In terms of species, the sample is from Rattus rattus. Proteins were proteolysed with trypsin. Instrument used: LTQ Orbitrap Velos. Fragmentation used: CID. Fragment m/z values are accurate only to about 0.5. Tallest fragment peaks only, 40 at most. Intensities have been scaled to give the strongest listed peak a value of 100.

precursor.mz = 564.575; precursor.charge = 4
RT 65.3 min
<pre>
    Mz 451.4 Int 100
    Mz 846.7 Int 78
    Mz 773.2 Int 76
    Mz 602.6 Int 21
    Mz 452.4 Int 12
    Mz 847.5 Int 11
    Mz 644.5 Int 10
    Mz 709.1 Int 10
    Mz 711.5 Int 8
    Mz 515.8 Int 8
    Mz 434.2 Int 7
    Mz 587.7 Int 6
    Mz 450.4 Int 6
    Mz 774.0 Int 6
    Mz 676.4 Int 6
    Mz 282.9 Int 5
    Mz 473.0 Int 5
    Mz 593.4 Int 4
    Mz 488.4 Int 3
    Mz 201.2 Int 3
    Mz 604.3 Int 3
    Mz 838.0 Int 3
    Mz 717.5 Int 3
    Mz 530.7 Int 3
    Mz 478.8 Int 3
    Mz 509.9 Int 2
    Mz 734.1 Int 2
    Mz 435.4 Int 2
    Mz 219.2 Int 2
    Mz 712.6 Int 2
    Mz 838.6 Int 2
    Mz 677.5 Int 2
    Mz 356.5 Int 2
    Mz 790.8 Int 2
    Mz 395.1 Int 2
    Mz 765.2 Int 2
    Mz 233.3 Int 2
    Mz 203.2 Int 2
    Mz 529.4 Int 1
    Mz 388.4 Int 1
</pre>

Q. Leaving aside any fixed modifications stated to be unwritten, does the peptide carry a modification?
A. Yes. Mods: an iTRAQ 8-plex tag on the N-terminus and an iTRAQ 8-plex tag on K13.

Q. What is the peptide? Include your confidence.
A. [iTRAQ8plex]-EIEIDRLNEQFIK[iTRAQ8plex] (confident, 99%)

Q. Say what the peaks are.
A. {"451.4": "y1", "282.9": "y2++", "711.5": "y3", "734.1": "y9++", "434.2": "b1", "587.7": "b7++", "644.5": "b8++", "709.1": "b9++", "773.2": "b10++", "846.7": "b11++", "435.4": "b1 isotope", "452.4": "y1 isotope", "712.6": "y3 isotope"}

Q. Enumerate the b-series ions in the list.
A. b1, b7, b8, b9, b10 and b11.

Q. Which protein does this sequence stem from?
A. A-kinase anchoring protein 9 (Akap9, A0A0G2K548, Rattus norvegicus), residues 2256 to 2268.

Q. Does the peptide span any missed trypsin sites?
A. The sequence shows 1: after R6.

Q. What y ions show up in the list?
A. y1, y2, y3 and y9.